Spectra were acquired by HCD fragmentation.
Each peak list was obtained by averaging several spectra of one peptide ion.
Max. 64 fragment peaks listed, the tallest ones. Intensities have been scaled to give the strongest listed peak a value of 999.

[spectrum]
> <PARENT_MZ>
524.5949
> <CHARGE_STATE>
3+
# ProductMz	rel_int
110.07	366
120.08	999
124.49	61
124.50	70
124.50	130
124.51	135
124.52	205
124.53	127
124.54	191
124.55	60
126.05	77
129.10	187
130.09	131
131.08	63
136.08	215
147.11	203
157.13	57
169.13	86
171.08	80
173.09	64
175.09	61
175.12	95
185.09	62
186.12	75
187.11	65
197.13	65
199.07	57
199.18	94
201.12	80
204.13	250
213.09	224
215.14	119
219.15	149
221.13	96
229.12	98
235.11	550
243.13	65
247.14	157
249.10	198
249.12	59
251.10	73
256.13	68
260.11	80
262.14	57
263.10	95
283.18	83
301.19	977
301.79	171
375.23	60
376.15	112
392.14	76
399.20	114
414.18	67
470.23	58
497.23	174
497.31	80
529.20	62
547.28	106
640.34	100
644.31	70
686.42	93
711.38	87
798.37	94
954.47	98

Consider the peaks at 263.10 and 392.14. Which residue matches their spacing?
Observed 129.04, residue mass 129.04, matched to glutamate (E).

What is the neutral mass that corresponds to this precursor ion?
1570.763 Da, found by subtracting 1.00728 from the m/z and multiplying the difference by 3.

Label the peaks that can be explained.
y1 147.11 | y4 470.23 | y6 640.34 | y7 711.38 | y9 954.47 | b2 263.10 | b3 392.14 | y1-H2O 129.10 | y1-NH3 130.09 | a2 235.11 | imm H 110.07 | imm F 120.08

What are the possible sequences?
DFELIDQAGLGHEK [99%]

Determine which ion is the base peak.
The peak at m/z 120.08 belongs to imm F, i.e. the immonium ion of phenylalanine.

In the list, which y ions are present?
y1, y4, y6, y7 and y9.

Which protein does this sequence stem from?
Multidrug efflux pump subunit AcrB (acrB, P31224), residues 681 to 694.